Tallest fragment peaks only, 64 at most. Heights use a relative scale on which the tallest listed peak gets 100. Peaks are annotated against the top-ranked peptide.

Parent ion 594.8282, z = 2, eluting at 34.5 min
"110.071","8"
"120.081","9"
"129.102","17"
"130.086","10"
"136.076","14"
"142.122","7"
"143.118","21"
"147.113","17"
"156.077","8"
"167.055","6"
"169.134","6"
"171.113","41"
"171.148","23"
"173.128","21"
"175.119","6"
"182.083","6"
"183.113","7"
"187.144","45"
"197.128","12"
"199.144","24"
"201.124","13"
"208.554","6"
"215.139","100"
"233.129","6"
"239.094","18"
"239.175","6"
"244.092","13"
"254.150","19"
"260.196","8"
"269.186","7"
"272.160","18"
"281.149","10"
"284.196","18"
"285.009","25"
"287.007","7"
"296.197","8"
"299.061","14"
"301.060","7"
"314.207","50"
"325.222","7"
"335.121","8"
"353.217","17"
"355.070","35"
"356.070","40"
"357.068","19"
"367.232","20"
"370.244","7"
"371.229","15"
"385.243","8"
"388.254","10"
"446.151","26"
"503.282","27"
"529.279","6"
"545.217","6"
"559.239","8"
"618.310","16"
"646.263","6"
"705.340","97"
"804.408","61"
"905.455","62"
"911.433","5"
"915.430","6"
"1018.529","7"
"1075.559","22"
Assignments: 147.113 [y1] | 260.196 [y2] | 388.254 [y3] | 503.282 [y4] | 618.310 [y5] | 705.340 [y6] | 804.408 [y7] | 905.455 [y8] | 1075.559 [y10] | 171.113 [b2] | 284.196 [b3] | 385.243 [b4] | 129.102 [y1-H2O] | 130.086 [y1-NH3] | 370.244 [y3-H2O] | 371.229 [y3-NH3] | 529.279 [y10-H2O^2] | 367.232 [b4-H2O] | 143.118 [a2] | 254.150 [internal GLT-H2O] | 272.160 [internal GLT] | 296.197 [internal LTV-H2O] | 314.207 [internal LTV] | 446.151 [internal SDDQ]
Best hit: LGLTVSDDQIK (prob. 0.99)
Precursor error: +1.7 ppm
Share of listed intensity explained: 50%
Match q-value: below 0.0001
Neutral mass: 1187.642 Da
Residues whose order the peaks leave open: none

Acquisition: The proteins underwent trypsin digestion. Run on Q Exactive, fragmented with HCD.